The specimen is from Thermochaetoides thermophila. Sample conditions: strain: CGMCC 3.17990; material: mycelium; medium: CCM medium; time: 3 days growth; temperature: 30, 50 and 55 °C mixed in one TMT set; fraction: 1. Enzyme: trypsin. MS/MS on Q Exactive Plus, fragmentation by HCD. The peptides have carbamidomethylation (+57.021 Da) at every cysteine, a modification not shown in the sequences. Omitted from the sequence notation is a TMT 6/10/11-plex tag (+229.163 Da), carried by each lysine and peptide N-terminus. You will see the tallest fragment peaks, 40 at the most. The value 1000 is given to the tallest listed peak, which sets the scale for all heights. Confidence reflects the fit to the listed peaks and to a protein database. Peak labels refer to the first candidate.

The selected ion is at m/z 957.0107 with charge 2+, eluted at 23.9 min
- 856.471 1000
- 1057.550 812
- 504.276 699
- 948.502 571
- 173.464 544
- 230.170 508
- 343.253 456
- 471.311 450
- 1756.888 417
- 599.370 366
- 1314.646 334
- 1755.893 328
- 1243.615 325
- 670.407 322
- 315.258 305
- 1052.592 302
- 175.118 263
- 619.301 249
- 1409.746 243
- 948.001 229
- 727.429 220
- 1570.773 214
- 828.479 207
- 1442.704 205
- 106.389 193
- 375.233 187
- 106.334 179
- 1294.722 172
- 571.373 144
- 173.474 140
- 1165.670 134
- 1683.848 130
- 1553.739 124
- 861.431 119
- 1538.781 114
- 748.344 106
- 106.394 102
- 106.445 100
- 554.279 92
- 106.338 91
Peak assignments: 175.12 -> y1 | 375.23 -> y3 | 504.28 -> y4 | 619.30 -> y5 | 748.34 -> y6 | 861.43 -> y7 | 1057.55 -> y9 | 1243.62 -> y11 | 1314.65 -> y12 | 1442.70 -> y13 | 1570.77 -> y14 | 343.25 -> b1 | 471.31 -> b2 | 599.37 -> b3 | 670.41 -> b4 | 727.43 -> b5 | 856.47 -> b6 | 1052.59 -> b8 | 1165.67 -> b9 | 1294.72 -> b10 | 1409.75 -> b11 | 1538.78 -> b12 | 1553.74 -> y14-17 | 315.26 -> a1 | 571.37 -> a3 | 828.48 -> a6 | 948.00 -> precursor-18^2 | 948.50 -> precursor-17^2 | 554.28 -> internal-PVLED | 230.17 -> tag ion
Leading candidate: LQQAGEPVLEDELSR
Certainty: high
Could also be: none
Precursor mass error: -1.9 ppm
Intensity explained: 81%
Observed mass: 1912.007 Da
Residues whose order the peaks leave open: P7-V8, L13-S14